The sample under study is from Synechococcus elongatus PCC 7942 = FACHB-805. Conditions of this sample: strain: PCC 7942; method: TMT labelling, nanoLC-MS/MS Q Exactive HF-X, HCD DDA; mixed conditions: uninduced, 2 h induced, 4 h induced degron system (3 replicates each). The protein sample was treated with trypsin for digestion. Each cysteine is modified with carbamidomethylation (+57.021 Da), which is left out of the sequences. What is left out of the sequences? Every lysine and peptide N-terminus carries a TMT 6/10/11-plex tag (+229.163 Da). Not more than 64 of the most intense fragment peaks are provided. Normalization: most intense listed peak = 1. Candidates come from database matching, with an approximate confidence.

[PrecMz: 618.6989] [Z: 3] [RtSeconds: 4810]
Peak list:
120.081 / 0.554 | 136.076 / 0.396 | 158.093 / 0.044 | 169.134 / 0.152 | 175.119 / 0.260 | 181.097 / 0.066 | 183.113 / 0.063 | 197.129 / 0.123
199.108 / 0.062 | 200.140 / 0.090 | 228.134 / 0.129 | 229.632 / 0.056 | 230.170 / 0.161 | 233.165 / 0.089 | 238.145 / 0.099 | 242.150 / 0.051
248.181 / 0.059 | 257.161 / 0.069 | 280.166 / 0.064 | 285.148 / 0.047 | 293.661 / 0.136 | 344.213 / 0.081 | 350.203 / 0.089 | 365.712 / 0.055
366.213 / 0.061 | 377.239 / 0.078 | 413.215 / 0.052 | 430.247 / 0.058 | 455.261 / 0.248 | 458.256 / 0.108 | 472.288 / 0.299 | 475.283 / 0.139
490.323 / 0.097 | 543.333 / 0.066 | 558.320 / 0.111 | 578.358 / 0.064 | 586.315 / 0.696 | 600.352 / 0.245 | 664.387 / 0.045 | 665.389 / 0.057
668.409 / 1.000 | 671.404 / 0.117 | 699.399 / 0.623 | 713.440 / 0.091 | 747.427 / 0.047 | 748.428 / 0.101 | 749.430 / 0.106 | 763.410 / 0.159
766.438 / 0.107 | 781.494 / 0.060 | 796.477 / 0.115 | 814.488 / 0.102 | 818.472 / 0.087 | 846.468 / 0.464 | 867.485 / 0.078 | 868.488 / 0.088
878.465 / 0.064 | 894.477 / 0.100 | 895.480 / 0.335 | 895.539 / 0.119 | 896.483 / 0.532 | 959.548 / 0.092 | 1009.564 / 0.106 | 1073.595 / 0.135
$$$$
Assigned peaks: 120.081 -> F immonium; 158.093 -> y1-NH3; 169.134 -> int PV-CO; 175.119 -> y1; 181.097 -> int PT-H2O; 197.129 -> int PV; 199.108 -> int PT; 228.134 -> y4-NH3^2+; 230.170 -> intact tag; 242.150 -> int QL; 257.161 -> y2-NH3; 344.213 -> b1; 455.261 -> y4-NH3; 458.256 -> b2; 472.288 -> y4; 558.320 -> a3; 586.315 -> b3; 668.409 -> y6; 671.404 -> a4; 699.399 -> b4; 747.427 -> y13-NH3^2+; 781.494 -> y7; 818.472 -> a5; 846.468 -> b5; 895.539 -> y8; 959.548 -> b6; 1073.595 -> b7
Candidate peptides: {"NNQLFINIPVPTVR": "secure"}
Chemical formula: C82[13C]4H141N22[15N]O22
Calculated mass: 1853.0726 Da
Source protein: Secretion protein HlyD (Synpcc7942_2368, Q31KM1)
Organism: Synechococcus elongatus
Neutral mass: 1853.075 Da
Probably mixed in: AEIGLTYIYGIGPTR, charge 3, m/z 618.35; its peaks: 430.247 -> b2; 543.333 -> b3; 600.352 -> b4; 713.440 -> b5; 763.410 -> y7; 814.488 -> b6